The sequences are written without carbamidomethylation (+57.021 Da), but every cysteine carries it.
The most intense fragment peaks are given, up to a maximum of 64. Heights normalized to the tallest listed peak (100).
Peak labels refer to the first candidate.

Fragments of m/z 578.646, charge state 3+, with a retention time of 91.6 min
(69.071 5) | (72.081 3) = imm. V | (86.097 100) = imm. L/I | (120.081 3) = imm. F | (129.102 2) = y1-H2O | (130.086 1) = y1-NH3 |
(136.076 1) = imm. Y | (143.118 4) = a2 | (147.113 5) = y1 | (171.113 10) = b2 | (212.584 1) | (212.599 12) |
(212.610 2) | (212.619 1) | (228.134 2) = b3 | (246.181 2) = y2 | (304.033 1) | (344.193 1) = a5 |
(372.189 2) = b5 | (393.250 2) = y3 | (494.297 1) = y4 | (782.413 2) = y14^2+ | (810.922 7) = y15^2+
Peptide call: IGGSGLYHLDNLTFVK, probability 99%
Chemical formula: C80H124N20O23
Monoisotopic mass: 1732.9148 Da
Intensity explained: 87%
Cleavages seen: 8 of 15
From protein: S-methyl-5'-thioadenosine phosphorylase (CNAG_00165, J9VDD8)
Species: Cryptococcus neoformans
Neutral mass: 1732.916 Da
Specificity: one end was not made by the enzyme
Residues the ladder does not order: S4-G5, L6-L12

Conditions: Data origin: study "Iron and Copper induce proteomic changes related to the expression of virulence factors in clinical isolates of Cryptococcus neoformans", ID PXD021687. The sample originates from Cryptococcus neoformans VNI. Recorded for this sample: strain: clinical isolate 2807 (VNI); material: cytoplasmic protein extract of yeast cells; medium: minimal medium. The protease used was trypsin. Instrument = Q Exactive HF.